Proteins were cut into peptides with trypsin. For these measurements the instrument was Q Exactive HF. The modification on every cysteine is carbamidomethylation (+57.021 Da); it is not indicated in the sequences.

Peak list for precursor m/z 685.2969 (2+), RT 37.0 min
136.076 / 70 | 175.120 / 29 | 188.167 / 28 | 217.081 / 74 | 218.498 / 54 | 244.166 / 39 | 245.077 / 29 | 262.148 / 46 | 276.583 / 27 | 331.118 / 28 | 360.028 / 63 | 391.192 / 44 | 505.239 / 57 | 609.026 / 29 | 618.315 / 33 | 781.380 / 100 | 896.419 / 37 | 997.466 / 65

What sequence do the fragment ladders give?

Precursor: m/z 685.2969; charge: 2+; neutral mass: 1368.579 Da.

y ions, from the C-terminus, starting at water plus a proton (19.018):
y1 175.120: +156.102 = R
y2 262.148: +87.028 = S
y3 391.192: +129.044 = E
y4 505.239: +114.047 = N
y5 618.315: +113.076 = L/I
y6 781.380: +163.065 = Y
y7 896.419: +115.039 = D
y8 997.466: +101.047 = T
Beyond the last y ion, up to the whole peptide (MH+): 372.12 = a gap, not read here

Together the steps give <gap 372.12>TDYLNESR, with each open stretch written as its mass. L = Leu or Ile.

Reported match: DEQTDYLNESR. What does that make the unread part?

372.12 Da is DEQ, whose residues add up to 372.128.
The peptide's calculated mass is 1368.579 Da.

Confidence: 99%
Interpreted peaks:
- 175.120: y1+
- 262.148: y2+
- 391.192: y3+
- 505.239: y4+
- 618.315: y5+
- 781.380: y6+
- 896.419: y7+
- 997.466: y8+
- 245.077: b2+
- 217.081: a2+
- 136.076: imm Y